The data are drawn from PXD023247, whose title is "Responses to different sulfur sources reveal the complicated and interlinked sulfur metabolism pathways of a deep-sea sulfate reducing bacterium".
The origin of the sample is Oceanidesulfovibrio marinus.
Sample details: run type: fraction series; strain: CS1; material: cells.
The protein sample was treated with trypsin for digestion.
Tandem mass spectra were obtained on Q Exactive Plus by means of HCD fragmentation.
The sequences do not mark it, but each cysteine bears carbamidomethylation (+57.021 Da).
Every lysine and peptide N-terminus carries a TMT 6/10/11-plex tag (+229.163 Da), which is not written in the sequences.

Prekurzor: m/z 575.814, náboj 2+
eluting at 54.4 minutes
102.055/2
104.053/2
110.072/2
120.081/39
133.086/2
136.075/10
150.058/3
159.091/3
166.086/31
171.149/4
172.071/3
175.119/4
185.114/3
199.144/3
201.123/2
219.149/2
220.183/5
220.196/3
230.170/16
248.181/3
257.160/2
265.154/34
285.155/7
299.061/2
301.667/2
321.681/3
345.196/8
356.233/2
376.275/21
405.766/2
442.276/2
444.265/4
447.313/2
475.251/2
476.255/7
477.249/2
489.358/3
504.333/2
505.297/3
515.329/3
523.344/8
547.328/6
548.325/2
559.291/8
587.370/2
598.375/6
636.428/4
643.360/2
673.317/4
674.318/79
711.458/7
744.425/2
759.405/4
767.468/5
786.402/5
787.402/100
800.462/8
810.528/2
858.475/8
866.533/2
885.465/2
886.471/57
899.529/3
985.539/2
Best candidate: DVDDLVVF [0.99]
Molecular formula: C50[13C]4H84N9[15N]O17
Calculated monoisotopic mass: 1149.6120 Da
Backbone bonds with an ion: 7 of 7
Protein: Fructose-1,6-bisphosphatase (glpX, A0A6P1ZMW9)
Location: 157-164
Precursor neutral mass: 1149.613 Da
Specificity: one end was not made by the enzyme
Order not shown by the fragments: none
Assigned peaks: 120.081 = Imm-F, 166.086 = y1+, 171.149 = internal-VV-CO, 199.144 = internal-VV, 230.170 = cleaved tag, 265.154 = y2+, 345.196 = b1+, 444.265 = b2+, 559.291 = b3+, 674.318 = b4+, 759.405 = a5+, 787.402 = b5+, 858.475 = a6+, 886.471 = b6+, 985.539 = b7+